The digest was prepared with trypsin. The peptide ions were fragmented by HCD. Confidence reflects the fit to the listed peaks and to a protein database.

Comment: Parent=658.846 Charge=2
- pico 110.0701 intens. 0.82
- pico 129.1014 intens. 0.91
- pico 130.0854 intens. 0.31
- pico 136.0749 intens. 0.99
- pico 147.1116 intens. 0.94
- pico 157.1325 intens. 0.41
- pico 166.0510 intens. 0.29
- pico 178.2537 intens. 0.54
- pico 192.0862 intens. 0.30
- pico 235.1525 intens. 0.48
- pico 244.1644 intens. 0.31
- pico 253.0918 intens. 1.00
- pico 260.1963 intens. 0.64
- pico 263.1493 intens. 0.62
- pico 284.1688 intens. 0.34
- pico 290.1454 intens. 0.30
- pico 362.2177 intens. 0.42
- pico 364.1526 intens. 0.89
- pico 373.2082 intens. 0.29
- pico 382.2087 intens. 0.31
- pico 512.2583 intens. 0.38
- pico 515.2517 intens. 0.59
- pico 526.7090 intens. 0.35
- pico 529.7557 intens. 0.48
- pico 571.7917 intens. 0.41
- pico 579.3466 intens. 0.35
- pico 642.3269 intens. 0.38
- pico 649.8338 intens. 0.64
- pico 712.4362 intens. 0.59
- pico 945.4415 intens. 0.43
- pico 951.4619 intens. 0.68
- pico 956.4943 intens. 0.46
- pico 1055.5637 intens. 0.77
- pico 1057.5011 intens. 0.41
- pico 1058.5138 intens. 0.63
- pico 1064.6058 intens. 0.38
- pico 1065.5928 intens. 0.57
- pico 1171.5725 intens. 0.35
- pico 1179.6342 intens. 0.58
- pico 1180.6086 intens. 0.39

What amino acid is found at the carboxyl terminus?
That is lysine (K).

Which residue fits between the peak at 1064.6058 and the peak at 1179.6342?
For a gap of 115.0284, the match is aspartate (D), with residue mass 115.0269.

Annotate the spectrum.
147.1116 = y1 | 260.1963 = y2 | 579.3466 = y5 | 1064.6058 = y9 | 1179.6342 = y10 | 253.0918 = b2 | 1057.5011 = b9 | 129.1014 = y1-H2O | 130.0854 = y1-NH3 | 649.8338 = parent-H2O++ | 110.0701 = immonium H

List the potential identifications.
HDDEKLTAFLK
ID confidence: confident, 99%
Alternative assignments: nothing close

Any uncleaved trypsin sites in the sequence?
1 found, after K5.